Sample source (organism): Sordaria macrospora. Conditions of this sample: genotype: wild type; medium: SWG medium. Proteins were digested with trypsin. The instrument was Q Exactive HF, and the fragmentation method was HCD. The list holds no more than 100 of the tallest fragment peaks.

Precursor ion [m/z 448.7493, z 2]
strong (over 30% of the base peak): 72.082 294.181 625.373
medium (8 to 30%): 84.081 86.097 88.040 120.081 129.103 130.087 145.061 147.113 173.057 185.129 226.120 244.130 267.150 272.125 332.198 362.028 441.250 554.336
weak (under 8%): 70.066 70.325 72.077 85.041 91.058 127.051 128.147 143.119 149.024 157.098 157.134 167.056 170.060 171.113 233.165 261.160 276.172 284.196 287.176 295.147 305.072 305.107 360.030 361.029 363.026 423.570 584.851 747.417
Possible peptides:
1. DGVALFFK [firm, 99%]
Mods: none
Molecular formula: C44H65N9O11
Monoisotopic mass: 895.4804 Da
Error: +4.1 ppm
Share of listed intensity explained: 84%
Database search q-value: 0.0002
Organism: Sordaria macrospora
Residues whose order the peaks leave open: D1-G2
Fragment ions:
mz,ion
72.082,Imm-V
294.181,y_2
625.373,y_5
120.081,Imm-F
129.103,y_1-H2O
332.198,ALF internal
147.113,y_1
441.250,y_3
86.097,Imm-L/I
145.061,a_2
84.081,Imm-K-NH3
173.057,b_2
185.129,AL internal
130.087,y_1-NH3
88.040,a_1
272.125,b_3
267.150,FF-CO internal
554.336,y_4
244.130,a_3
157.134,AL-CO internal
143.119,VA-CO internal
261.160,LF internal
233.165,LF-CO internal
157.098,GV internal
276.172,y_2-H2O
295.147,FF internal
171.113,VA internal
284.196,VAL internal